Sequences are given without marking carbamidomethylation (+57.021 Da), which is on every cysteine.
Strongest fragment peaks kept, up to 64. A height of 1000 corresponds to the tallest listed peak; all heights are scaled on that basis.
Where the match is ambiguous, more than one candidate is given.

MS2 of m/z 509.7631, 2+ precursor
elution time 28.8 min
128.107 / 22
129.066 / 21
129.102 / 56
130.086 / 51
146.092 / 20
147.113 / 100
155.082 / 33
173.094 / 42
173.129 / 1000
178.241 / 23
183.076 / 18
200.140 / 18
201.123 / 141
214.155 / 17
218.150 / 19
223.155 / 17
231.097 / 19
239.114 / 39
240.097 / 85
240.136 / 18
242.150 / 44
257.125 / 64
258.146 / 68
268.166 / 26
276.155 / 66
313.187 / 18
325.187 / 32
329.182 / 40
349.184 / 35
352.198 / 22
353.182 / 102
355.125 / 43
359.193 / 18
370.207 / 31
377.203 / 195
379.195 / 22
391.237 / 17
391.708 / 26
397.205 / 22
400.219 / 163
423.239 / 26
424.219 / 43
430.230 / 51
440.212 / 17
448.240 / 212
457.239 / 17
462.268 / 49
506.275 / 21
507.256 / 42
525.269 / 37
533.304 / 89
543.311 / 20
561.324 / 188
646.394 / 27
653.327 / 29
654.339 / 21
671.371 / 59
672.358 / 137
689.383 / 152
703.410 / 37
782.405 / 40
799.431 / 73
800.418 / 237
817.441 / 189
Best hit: EADGLALSSR
Certainty: 90%
Molecular formula: C41H71N13O17 | Calculated mass: 1017.5091 Da | Share of listed intensity explained: 7% | Backbone bonds with an ion: 5 of 9 | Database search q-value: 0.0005
Fragment annotation: a2 = 173.094, b2-H2O = 183.076, y3 = 349.184, b4-H2O = 355.125, y4 = 462.268, y5 = 533.304, y6 = 646.394, y7 = 703.410
Likely co-fragmented peptide: SLQQLATEK/2 at m/z 509.28, with y1 = 147.113, b2 = 201.123, y2 = 276.155, b3 = 329.182, y3 = 377.203, y4 = 448.240, b4 = 457.239, y5 = 561.324, y6 = 689.383, y7 = 817.441

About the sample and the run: The sample was taken from Moorella thermoacetica ATCC 39073. Experimental condition: strain: ATCC 39073. Cleavage enzyme: trypsin. For these measurements the instrument was Orbitrap Fusion Lumos and fragmentation was done by HCD.